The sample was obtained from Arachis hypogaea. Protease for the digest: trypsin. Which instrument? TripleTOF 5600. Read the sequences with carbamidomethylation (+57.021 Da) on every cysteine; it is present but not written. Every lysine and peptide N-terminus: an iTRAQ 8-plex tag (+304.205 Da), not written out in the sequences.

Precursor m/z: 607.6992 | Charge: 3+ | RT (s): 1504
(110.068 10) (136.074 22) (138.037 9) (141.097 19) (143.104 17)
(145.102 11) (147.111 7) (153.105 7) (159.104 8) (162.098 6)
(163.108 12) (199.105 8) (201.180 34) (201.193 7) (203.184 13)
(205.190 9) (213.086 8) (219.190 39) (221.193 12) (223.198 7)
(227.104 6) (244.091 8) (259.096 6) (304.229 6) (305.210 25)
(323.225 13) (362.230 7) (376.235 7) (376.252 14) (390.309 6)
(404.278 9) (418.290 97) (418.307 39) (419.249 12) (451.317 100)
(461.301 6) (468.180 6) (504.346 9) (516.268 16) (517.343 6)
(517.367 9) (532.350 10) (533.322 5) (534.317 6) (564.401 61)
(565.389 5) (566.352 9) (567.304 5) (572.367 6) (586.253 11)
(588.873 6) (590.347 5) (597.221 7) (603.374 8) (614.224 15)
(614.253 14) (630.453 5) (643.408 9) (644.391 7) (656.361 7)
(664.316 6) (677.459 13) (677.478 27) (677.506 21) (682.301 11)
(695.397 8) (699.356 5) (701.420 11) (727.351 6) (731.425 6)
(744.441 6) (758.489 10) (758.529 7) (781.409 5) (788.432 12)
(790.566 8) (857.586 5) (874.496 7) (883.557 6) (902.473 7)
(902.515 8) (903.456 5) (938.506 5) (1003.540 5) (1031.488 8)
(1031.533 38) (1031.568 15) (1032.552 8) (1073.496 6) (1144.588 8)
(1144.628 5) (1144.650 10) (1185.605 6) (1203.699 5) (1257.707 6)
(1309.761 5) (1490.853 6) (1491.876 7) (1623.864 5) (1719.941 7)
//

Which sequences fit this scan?
LPEGSNEILLK - almost certain, 99%

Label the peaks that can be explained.
- tag ion, 305.210
- a1, 390.309
- b1, 418.290
- y1, 451.317
- y2, 564.401
- b3, 644.391
- y3, 677.478
- b4, 701.420
- b5, 788.432
- y4, 790.566
- a6, 874.496
- b6, 902.473
- a7, 1003.540
- b7, 1031.533
- b8, 1144.628
- b9, 1257.707

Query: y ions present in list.
y1, y2, y3 and y4.

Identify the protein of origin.
2-alkenal reductase (NADP(+)-dependent) (Ahy_A02g009978, A0A445EIT0), residues 35 to 45; the same sequence is also encoded elsewhere (other genes: 1).